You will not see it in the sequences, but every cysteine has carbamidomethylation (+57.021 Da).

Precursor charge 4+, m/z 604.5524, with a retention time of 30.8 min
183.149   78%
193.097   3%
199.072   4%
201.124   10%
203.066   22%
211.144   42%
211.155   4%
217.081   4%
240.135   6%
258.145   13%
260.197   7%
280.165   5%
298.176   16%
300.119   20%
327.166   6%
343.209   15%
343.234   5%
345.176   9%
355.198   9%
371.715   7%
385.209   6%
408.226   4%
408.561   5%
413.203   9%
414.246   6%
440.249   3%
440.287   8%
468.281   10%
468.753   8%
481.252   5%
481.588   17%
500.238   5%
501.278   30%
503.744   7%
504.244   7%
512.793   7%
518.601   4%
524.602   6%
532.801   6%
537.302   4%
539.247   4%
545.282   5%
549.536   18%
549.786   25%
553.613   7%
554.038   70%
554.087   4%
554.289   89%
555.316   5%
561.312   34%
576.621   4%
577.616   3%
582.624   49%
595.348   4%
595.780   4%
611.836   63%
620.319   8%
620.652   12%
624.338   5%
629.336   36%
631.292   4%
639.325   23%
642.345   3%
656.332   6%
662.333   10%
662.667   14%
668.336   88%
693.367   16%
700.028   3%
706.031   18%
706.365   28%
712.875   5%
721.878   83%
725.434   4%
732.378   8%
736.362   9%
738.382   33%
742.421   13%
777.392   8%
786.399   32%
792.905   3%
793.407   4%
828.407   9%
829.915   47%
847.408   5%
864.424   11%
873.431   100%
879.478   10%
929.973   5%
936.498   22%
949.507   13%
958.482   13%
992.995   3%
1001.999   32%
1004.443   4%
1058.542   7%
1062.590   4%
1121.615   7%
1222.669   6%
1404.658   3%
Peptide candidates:
1. SDPLSGISSEGYTGKGHIQSAPAR (prob. 99%)
Elemental formula: C102H163N31O37 | Matched intensity: 85% | Cleavages seen: 20 of 23 | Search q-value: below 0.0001 | Protein: Cytochrome c oxidase polypeptide V (CTHT_0001220, G0RZ05) | Protein's organism: Chaetomium thermophilum | Measured neutral mass: 2414.180 Da | Order not shown by the fragments: S1-D2, P22-R24
Labelled peaks: 343.209 y3; 414.246 y4; 501.278 y5; 629.336 y6; 742.421 y7; 371.715 y7++; 879.478 y8; 936.498 y9; 468.753 y9++; 532.801 y10++; 1121.615 y11; 561.312 y11++; 1222.669 y12; 611.836 y12++; 408.226 y12+++; 693.367 y13++; 721.878 y14++; 481.588 y14+++; 786.399 y15++; 524.602 y15+++; 829.915 y16++; 553.613 y16+++; 873.431 y17++; 582.624 y17+++; 929.973 y18++; 620.319 y18+++; 958.482 y19++; 639.325 y19+++; 1001.999 y20++; 668.336 y20+++; 1058.542 y21++; 706.031 y21+++; 738.382 y22+++; 554.038 y22++++; 203.066 b2; 300.119 b3; 413.203 b4; 500.238 b5; 712.875 y14-H2O++; 777.392 y15-H2O++; 864.424 y17-H2O++; 992.995 y20-H2O++; 539.247 b6-H2O; 385.209 a4; 183.149 int(PL-CO); 199.072 int(SE-H2O); 201.124 int(LS); 211.144 int(PL); 217.081 int(SE); 240.135 int(APA); 258.145 int(LSG); 280.165 int(PLS-H2O); 298.176 int(PLS); 327.166 int(SAPA); 345.176 int(SGIS); 355.198 int(PLSG); 468.281 int(PLSGI); 555.316 int(PLSGIS); 408.561 y12+++ iso1; 554.289 y22++++ iso1; 620.652 y18+++ iso1; 706.365 y21+++ iso1

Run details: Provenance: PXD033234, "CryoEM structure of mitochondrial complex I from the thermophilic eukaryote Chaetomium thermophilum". The biological source of the sample is Thermochaetoides thermophila. Cleavage enzyme: trypsin. Spectra were acquired by HCD fragmentation; the instrument was Orbitrap Fusion Lumos.